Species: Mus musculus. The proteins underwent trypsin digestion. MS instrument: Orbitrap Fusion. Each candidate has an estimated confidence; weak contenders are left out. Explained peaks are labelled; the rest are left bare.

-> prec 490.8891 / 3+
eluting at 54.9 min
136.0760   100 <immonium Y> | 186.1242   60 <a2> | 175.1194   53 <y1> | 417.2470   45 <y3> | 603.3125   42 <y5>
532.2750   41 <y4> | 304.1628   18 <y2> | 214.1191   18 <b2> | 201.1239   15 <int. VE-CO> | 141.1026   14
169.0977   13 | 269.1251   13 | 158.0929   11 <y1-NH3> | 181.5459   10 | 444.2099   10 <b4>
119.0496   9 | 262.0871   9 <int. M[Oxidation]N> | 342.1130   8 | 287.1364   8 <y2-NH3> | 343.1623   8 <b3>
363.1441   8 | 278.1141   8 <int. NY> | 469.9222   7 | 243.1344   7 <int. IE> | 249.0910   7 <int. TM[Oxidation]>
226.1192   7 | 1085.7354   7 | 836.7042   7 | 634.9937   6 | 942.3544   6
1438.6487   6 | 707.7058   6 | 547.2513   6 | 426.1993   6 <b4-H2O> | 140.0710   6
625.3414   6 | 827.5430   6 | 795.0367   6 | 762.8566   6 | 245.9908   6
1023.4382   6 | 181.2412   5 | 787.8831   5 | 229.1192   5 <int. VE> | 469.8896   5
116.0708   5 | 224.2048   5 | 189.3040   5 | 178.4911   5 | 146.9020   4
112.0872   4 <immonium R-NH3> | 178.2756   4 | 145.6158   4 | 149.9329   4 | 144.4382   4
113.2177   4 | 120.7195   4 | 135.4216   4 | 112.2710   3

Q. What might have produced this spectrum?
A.
  NVETM[Oxidation]NYADIER, 99%